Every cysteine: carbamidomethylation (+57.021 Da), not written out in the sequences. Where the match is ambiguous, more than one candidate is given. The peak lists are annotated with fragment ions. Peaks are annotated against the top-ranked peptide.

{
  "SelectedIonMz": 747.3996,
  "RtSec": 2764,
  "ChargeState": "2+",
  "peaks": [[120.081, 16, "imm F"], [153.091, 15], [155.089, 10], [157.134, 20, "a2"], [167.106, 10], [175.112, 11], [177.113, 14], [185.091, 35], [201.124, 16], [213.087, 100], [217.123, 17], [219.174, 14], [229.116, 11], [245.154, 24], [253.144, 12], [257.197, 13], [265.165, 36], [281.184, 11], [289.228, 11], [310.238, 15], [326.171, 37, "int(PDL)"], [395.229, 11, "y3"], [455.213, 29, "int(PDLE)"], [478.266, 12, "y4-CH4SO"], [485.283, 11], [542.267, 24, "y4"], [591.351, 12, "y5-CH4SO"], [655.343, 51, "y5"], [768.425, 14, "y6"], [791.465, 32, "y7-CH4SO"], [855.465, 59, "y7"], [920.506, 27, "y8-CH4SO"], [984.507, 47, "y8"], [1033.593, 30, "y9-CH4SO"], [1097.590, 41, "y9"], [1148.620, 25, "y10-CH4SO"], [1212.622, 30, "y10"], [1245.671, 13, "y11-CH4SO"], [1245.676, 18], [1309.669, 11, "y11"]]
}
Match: LAPDLESLLM(+15.99)TFK [0.99]
Modified residues: oxidation on M10
Elemental formula: C68H112N14O21S
Theoretical neutral mass: 1492.7847 Da
Precursor mass error: -0.0 ppm
Bonds covered: 9 of 12
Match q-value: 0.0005

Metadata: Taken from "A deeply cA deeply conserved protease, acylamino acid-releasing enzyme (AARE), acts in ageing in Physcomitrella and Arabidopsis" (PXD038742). For digestion, trypsin was used. Acquisition was done on Q Exactive.